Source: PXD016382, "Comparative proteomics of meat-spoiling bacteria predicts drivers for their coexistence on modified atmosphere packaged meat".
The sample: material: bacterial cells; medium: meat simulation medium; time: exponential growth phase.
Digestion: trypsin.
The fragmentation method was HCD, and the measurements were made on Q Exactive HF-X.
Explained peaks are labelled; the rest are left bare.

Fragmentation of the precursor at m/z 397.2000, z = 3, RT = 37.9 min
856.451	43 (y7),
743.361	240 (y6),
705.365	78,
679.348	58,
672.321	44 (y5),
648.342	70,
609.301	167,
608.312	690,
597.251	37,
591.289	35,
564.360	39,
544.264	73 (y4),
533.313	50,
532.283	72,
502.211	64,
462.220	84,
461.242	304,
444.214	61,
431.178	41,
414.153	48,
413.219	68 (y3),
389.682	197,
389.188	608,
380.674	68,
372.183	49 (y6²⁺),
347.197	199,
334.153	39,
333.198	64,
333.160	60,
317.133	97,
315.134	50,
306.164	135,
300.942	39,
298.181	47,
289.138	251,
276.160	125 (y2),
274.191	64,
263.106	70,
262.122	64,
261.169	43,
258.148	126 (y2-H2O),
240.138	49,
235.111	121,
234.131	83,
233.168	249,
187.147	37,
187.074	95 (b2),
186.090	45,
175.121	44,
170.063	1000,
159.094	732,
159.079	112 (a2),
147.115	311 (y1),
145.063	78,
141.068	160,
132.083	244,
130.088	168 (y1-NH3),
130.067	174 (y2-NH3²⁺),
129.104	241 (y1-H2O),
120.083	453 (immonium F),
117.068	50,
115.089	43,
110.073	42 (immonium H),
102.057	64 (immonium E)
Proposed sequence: ADFIAQMHEK
How sure: 99%
PTMs: none | Calculated monoisotopic mass: 1188.5597 Da | Mass error: +15.5 ppm | Share of listed intensity explained: 26% | Backbone bonds with an ion: 8 of 9 | Protein match: GMP reductase (guaC, A0A1D2KGK5) | Species: Brochothrix thermosphacta | Neutral mass: 1188.578 Da | Residues whose order the peaks leave open: A1-D2